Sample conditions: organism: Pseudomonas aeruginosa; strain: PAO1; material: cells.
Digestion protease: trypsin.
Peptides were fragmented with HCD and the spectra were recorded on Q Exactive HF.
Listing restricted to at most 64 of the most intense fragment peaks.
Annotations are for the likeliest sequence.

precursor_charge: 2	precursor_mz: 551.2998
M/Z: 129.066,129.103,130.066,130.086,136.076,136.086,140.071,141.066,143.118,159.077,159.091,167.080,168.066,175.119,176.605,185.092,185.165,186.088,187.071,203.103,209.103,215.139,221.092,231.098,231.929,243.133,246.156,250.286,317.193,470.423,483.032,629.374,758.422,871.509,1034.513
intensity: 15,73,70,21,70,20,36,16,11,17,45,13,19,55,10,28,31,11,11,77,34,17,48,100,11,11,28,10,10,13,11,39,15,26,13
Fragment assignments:
y1 175.119
y2 246.156
y3 317.193
y7 629.374
y8 758.422
b2 231.098
a2 203.103
Putative peptide: TELEGAALAAR
Estimated confidence: almost certain
Other contenders: n/a
Mods: none; Formula: C46H80N14O17; Theoretical neutral mass: 1100.5826 Da; Precursor mass error: +2.2 ppm